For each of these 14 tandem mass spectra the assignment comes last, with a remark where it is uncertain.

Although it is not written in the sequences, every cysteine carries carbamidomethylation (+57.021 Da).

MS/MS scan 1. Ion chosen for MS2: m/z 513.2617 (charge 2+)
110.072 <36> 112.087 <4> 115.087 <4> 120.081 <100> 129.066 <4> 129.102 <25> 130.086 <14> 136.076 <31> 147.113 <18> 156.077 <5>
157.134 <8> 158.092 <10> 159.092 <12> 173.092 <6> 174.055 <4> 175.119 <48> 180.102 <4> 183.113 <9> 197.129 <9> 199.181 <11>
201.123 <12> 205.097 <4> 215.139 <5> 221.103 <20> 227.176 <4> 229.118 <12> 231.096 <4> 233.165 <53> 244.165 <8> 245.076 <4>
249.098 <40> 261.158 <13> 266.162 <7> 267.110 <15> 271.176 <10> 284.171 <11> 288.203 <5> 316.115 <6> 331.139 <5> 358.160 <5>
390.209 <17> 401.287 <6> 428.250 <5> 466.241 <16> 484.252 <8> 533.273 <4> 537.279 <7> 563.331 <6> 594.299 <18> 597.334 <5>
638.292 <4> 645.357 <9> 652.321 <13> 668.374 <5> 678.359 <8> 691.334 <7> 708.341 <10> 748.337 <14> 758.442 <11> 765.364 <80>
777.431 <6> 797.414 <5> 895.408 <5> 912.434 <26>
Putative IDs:
1) LFGNGFGASR - 0.99
Assignments: {"imm. R-NH3": 112.087, "imm. F": 120.081, "internal GA": 129.066, "y1-NH3": 158.092, "y1": 175.119, "internal FG": 205.097, "a2": 233.165, "b2": 261.158, "y4": 390.209, "y5": 537.279, "y6": 594.299, "y7": 708.341, "y8-NH3": 748.337, "y8": 765.364, "y9-NH3": 895.408, "y9": 912.434}

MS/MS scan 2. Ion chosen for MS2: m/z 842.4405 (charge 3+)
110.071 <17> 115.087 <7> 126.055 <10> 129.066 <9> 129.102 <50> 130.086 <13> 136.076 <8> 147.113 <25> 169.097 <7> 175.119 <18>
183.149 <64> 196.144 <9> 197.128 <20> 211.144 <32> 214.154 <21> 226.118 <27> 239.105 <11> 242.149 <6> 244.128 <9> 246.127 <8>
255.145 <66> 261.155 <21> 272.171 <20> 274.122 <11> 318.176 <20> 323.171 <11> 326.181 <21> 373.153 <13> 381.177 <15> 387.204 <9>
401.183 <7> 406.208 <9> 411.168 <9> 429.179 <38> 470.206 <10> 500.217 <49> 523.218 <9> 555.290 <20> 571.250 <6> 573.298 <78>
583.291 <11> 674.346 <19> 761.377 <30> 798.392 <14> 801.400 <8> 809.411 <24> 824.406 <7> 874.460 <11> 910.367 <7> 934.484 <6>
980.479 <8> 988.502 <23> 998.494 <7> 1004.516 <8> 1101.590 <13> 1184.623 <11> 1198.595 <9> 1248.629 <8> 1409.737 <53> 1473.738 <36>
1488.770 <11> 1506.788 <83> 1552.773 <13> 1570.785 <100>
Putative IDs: unassigned

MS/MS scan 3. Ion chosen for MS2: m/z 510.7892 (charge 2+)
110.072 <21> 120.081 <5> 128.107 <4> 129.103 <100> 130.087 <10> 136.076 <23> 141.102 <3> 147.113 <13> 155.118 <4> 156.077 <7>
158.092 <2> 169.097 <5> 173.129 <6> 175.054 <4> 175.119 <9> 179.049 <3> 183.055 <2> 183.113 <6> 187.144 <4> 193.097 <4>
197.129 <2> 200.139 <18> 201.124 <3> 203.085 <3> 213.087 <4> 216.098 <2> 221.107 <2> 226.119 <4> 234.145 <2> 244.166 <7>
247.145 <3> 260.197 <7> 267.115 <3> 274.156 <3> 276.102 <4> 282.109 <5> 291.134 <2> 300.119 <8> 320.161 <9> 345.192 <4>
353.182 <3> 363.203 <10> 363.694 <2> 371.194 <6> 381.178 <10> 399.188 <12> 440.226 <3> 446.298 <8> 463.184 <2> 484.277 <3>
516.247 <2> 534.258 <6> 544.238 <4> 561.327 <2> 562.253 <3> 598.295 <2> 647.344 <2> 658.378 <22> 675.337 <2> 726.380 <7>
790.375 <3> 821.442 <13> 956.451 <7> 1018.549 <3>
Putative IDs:
1) AKYPDSVIK - 0.95
Assignments: {"y1-H2O": 129.103, "y1-NH3": 130.087, "imm. Y": 136.076, "y1": 147.113, "b2-NH3": 183.113, "b2": 200.139, "y2": 260.197, "internal PDS-H2O": 282.109, "internal PDS": 300.119, "b3-H2O": 345.192, "b3": 363.203, "internal PDSV": 399.188, "y4": 446.298, "internal YPDS": 463.184, "y5": 561.327, "y6": 658.378, "y7": 821.442}

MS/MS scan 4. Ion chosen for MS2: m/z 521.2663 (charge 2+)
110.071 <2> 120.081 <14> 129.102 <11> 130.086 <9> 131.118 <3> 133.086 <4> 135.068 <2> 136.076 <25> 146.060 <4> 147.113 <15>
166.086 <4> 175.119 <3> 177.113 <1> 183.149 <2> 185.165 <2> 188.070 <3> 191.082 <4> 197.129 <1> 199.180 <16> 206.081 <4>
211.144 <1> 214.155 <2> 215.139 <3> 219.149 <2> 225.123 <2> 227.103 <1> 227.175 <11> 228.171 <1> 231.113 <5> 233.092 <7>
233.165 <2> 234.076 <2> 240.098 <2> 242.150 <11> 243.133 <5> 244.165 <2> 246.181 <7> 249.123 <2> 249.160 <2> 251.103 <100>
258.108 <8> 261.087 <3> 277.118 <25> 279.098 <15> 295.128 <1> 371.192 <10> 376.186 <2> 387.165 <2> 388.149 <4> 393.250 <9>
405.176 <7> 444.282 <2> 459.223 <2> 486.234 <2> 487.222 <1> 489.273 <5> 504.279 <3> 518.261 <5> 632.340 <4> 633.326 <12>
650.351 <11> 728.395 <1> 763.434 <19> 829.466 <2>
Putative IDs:
1) DYLQEFVK - 0.85
Assignments: {"imm. F": 120.081, "y1-H2O": 129.102, "y1-NH3": 130.086, "imm. Y": 136.076, "y1": 147.113, "internal LQ-CO": 214.155, "y2-H2O": 228.171, "internal QE-H2O": 240.098, "internal LQ": 242.150, "y2": 246.181, "internal EF-CO": 249.123, "a2": 251.103, "internal QE": 258.108, "b2-H2O": 261.087, "internal EF": 277.118, "b2": 279.098, "internal LQE": 371.192, "internal EFV": 376.186, "internal QEF-H2O": 387.165, "y3": 393.250, "internal QEF": 405.176, "y4-H2O": 504.279, "internal LQEF": 518.261, "y5-H2O": 632.340, "y5-NH3": 633.326, "y5": 650.351, "y6": 763.434}

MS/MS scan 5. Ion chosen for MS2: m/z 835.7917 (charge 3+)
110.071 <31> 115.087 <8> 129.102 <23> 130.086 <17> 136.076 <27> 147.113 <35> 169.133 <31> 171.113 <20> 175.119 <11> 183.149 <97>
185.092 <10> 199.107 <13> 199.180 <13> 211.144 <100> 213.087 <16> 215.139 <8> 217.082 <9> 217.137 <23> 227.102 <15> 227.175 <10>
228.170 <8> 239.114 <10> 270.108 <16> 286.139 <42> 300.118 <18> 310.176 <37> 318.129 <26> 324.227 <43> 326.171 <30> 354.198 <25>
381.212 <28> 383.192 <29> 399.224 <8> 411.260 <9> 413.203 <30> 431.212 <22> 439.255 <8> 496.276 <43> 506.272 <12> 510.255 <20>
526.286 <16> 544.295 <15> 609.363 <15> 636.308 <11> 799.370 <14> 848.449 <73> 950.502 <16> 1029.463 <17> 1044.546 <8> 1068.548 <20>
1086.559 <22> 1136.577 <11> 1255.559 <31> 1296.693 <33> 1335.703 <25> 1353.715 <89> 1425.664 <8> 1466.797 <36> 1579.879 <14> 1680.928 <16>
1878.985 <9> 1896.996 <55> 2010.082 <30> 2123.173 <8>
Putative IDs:
1) IGDPLLSETLIGPLHTPAAVEAYK - 0.99
Assignments: {"imm. H": 110.071, "y1-H2O": 129.102, "y1-NH3": 130.086, "imm. Y": 136.076, "y1": 147.113, "b2": 171.113, "internal PL-CO": 183.149, "internal DP-CO": 185.092, "internal TP": 199.107, "internal LL-CO": 199.180, "internal PL": 211.144, "internal DP": 213.087, "internal TL": 215.139, "internal SE": 217.082, "internal LL": 227.175, "internal HT": 239.114, "internal GDP": 270.108, "b3": 286.139, "internal SET-H2O": 300.118, "y2": 310.176, "internal SET": 318.129, "internal PLL": 324.227, "internal DPL": 326.171, "y3": 381.212, "b4": 383.192, "internal PLLS": 411.260, "internal LSET": 431.212, "internal DPLL": 439.255, "b5": 496.276, "y4": 510.255, "b6": 609.363, "y8": 848.449, "y10-H2O": 1068.548, "y10": 1086.559, "y12": 1296.693, "y13-H2O": 1335.703, "y13": 1353.715, "y14": 1466.797, "y15": 1579.879, "y16": 1680.928, "y18-H2O": 1878.985, "y18": 1896.996, "y19": 2010.082, "y20": 2123.173}

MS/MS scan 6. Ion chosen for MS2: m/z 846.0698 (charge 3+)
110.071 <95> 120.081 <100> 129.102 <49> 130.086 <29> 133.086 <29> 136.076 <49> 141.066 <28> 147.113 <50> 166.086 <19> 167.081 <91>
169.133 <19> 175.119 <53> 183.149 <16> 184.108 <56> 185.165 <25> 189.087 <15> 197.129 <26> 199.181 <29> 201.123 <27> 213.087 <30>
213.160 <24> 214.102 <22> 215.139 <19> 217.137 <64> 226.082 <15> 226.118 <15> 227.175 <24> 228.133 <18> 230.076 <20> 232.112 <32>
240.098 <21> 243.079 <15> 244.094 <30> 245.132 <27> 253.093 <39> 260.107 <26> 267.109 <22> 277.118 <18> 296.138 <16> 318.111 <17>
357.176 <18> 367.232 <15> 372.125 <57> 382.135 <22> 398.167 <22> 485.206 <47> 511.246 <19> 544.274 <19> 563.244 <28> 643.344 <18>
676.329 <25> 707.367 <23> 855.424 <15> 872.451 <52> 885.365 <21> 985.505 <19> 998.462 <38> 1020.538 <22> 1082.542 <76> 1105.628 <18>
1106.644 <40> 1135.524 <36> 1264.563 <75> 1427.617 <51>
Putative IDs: unknown

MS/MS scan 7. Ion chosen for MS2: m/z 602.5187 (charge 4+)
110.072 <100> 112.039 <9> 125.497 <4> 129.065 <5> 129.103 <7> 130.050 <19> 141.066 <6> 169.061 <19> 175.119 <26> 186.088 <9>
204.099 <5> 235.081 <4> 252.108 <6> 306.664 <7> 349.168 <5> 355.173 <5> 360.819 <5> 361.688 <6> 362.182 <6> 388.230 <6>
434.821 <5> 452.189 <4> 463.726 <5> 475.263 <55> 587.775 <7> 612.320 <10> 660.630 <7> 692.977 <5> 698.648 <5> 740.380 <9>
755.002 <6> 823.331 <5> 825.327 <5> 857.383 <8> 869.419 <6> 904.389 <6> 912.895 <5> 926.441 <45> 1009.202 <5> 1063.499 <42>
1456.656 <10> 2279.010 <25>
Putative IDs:
1) [-17.0265]-QGYEAKM[+15.9949]STGDGTVGGHQKADDR - 0.30
Assignments: {"imm. H": 110.072, "b1": 112.039, "a2": 141.066, "b2": 169.061, "y1": 175.119, "internal GGH": 252.108, "y8++": 463.726, "y7": 869.419, "y8": 926.441, "y22-NH3": 2279.010}

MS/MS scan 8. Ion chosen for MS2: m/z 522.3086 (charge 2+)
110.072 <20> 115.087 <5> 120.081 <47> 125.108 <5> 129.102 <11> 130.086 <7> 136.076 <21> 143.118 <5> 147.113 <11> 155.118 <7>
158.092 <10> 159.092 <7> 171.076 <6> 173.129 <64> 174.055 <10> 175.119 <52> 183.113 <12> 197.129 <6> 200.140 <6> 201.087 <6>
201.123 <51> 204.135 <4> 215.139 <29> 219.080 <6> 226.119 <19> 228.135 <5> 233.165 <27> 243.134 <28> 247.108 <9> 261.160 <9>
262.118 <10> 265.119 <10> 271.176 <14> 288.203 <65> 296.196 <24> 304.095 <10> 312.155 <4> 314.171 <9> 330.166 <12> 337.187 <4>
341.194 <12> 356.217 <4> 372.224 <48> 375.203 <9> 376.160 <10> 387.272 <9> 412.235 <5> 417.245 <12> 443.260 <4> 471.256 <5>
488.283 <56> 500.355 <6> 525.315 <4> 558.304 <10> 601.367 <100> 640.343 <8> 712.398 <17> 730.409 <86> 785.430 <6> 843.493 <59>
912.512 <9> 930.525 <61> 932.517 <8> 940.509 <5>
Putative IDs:
1) LSLEIAELR - 0.99
Assignments: {"y1-NH3": 158.092, "a2": 173.129, "y1": 175.119, "b2-H2O": 183.113, "internal AE": 201.087, "b2": 201.123, "internal LE-CO": 215.139, "internal LE": 243.134, "y2-NH3": 271.176, "y2": 288.203, "b3-H2O": 296.196, "internal SLE-H2O": 312.155, "internal EIA": 314.171, "internal SLE": 330.166, "internal LEI": 356.217, "y3": 417.245, "y4-NH3": 471.256, "y4": 488.283, "y5": 601.367, "y6-H2O": 712.398, "y6": 730.409, "y7": 843.493, "y8-H2O": 912.512, "y8": 930.525}

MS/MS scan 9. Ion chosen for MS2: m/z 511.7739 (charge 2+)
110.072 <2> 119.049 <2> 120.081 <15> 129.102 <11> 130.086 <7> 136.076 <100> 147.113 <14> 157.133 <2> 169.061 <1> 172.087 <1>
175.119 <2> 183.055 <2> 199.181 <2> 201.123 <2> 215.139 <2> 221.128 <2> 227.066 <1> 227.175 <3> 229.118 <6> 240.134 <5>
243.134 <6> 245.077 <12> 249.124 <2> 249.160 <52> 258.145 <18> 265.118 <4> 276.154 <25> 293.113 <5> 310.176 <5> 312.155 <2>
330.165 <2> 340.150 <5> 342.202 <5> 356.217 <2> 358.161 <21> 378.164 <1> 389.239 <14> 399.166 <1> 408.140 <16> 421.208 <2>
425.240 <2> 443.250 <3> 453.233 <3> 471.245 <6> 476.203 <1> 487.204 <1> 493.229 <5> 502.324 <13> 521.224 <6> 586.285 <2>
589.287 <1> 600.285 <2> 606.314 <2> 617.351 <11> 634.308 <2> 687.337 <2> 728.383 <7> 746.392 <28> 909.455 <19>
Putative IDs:
1) LYEDLLEK - 0.98
Assignments: {"y1-H2O": 129.102, "y1-NH3": 130.086, "imm. Y": 136.076, "y1": 147.113, "internal LL-CO": 199.181, "internal DL-CO": 201.123, "internal LE-CO": 215.139, "internal ED-H2O": 227.066, "internal LL": 227.175, "internal DL": 229.118, "internal LE": 243.134, "internal ED": 245.077, "a2": 249.160, "y2-H2O": 258.145, "internal YE-CO": 265.118, "y2": 276.154, "internal YE": 293.113, "internal EDL-H2O": 340.150, "internal DLL": 342.202, "internal LLE": 356.217, "internal EDL": 358.161, "y3": 389.239, "internal YED": 408.140, "internal EDLL": 471.245, "a4": 493.229, "y4": 502.324, "b4": 521.224, "a5": 606.314, "y5": 617.351, "b5": 634.308, "y6-H2O": 728.383, "y6": 746.392, "y7": 909.455}

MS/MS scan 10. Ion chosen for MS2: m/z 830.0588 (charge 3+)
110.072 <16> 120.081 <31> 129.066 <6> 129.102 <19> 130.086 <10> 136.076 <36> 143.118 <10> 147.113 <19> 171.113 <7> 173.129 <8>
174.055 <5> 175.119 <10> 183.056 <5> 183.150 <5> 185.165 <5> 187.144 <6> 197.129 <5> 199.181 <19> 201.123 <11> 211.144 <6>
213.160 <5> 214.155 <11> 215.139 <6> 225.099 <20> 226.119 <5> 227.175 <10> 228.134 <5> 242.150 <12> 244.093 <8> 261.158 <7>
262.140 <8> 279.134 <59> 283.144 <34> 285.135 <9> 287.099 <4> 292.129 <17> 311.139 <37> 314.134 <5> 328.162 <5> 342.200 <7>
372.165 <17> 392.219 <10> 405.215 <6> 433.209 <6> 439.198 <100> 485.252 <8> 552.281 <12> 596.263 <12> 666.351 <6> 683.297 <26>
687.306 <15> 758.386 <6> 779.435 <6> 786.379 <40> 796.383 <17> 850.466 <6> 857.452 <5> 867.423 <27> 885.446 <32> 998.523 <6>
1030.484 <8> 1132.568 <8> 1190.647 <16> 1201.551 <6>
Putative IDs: unidentified

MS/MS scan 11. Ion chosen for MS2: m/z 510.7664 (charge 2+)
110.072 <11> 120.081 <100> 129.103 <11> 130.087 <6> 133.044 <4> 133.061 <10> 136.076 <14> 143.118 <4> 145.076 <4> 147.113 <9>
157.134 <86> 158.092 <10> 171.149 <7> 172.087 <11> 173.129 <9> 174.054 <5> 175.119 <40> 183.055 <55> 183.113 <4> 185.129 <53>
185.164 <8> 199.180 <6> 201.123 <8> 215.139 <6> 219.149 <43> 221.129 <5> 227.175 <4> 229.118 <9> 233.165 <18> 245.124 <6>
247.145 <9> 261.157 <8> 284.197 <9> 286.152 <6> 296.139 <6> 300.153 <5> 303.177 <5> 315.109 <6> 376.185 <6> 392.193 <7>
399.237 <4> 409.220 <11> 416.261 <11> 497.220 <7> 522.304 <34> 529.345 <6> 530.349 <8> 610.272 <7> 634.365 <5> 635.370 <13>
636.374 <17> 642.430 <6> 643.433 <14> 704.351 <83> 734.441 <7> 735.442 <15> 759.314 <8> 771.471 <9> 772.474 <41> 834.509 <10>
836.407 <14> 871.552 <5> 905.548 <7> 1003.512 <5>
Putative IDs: unidentified

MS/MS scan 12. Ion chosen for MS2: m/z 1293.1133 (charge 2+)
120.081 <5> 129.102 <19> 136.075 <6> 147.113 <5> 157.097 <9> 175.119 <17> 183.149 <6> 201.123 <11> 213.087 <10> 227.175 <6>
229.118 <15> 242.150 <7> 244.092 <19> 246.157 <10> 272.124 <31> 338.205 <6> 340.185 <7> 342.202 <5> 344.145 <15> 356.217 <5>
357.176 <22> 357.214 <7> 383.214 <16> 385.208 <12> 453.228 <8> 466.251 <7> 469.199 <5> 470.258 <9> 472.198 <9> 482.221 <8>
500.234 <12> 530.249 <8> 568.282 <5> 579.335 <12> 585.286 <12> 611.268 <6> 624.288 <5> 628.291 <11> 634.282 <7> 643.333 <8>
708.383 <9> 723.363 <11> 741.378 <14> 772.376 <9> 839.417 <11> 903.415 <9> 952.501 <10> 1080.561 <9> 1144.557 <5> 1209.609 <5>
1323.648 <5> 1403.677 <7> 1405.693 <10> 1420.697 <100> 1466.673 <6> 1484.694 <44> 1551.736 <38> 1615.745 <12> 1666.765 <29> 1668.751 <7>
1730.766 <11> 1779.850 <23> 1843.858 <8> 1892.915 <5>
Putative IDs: unknown

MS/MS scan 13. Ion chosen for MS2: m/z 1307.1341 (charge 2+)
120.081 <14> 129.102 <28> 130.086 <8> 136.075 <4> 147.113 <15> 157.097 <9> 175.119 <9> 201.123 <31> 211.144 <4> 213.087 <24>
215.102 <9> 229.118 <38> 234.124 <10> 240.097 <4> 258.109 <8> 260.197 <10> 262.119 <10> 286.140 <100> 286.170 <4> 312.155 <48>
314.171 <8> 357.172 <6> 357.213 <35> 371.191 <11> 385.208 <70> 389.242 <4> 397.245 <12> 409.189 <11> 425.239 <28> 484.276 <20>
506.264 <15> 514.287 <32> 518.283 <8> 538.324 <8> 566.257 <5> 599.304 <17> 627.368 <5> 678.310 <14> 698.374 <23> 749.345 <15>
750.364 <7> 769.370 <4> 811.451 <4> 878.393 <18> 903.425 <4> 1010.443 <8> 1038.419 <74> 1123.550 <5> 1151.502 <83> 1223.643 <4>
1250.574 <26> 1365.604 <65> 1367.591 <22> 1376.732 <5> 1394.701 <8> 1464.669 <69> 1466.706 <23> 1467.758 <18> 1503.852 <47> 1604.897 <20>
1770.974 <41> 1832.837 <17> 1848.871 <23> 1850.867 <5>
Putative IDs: unassigned

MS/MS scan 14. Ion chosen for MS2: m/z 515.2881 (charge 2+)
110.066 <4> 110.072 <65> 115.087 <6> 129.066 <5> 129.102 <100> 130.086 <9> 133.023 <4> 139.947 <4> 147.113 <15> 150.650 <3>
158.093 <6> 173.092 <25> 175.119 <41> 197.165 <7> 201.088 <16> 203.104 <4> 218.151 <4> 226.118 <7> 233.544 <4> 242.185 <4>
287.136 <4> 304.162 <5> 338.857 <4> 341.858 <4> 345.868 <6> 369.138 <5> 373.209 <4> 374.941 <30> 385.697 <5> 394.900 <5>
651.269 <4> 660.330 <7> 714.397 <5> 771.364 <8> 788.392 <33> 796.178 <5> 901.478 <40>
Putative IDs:
1) KLQQEVER - 0.90
Assignments: {"y1-NH3": 158.093, "y1": 175.119, "b2": 242.185, "y2-NH3": 287.136, "y2": 304.162, "y6-H2O++": 385.697, "y5": 660.330, "y6-NH3": 771.364, "y6": 788.392, "y7": 901.478}

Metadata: Organisms in this study: Spodoptera frugiperda and Trichoplusia ni. The protease used was trypsin. Fragment peaks have been charge-reduced to 1+ wherever their charge could be determined.